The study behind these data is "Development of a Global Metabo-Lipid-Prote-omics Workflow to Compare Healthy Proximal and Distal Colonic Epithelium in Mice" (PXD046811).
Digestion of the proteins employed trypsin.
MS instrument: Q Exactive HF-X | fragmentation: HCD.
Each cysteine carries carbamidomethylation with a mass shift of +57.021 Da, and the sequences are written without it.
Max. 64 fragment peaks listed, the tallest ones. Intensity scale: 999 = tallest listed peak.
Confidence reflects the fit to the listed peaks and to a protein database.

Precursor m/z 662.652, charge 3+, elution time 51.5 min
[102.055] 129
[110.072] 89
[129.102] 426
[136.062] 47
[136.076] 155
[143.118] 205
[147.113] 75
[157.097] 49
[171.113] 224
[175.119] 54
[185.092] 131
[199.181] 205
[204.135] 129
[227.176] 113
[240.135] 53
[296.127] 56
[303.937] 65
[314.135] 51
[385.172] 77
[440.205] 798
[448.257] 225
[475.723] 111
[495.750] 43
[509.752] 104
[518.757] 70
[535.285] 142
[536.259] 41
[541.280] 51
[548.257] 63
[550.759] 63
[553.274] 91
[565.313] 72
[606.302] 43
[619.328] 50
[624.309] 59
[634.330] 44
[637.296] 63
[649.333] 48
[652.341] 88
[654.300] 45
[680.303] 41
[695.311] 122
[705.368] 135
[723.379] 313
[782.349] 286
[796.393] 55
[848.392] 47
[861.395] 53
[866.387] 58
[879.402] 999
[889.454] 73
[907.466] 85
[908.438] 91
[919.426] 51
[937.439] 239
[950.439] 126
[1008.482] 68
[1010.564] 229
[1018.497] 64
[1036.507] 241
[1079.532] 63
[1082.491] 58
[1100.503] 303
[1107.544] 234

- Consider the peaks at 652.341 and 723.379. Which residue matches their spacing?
  The residue mass of alanine (A) is 71.037, which matches the gap of 71.038.

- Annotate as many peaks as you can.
  y1 at 147.113, y2 at 204.135, y4 at 448.257, y5 at 535.285, y6 at 695.311, y7 at 782.349, y8 at 879.402, y8++ at 440.205, y9 at 950.439, y9++ at 475.723, b2 at 171.113, b6 at 565.313, b7 at 652.341, b8 at 723.379, b10 at 907.466, b11 at 1036.507, b11++ at 518.757, b12 at 1107.544, y1-H2O at 129.102, y8-H2O at 861.395, b3-H2O at 240.135, b7-H2O at 634.330, b8-H2O at 705.368, b10-H2O at 889.454, b11-H2O at 1018.497, b11-H2O++ at 509.752, a2 at 143.118, int. PS-CO at 157.097, int. PS at 185.092, int. PSE-H2O at 296.127, int. PSE at 314.135, int. APSE at 385.172, immonium E at 102.055, immonium H at 110.072

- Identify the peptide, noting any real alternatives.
  VASVAHSAPSEAPSCSPFGK
Probability: 0.99

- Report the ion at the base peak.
  That peak, m/z 879.402, is y8: the last 8 residues (PSCSPFGK), charge 1+.

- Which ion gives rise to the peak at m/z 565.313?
  The signal at m/z 565.313 is annotated b6: the first 6 residues (VASVAH), charge 1+.

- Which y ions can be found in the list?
  y1, y2, y4, y5, y6, y7, y8 and y9.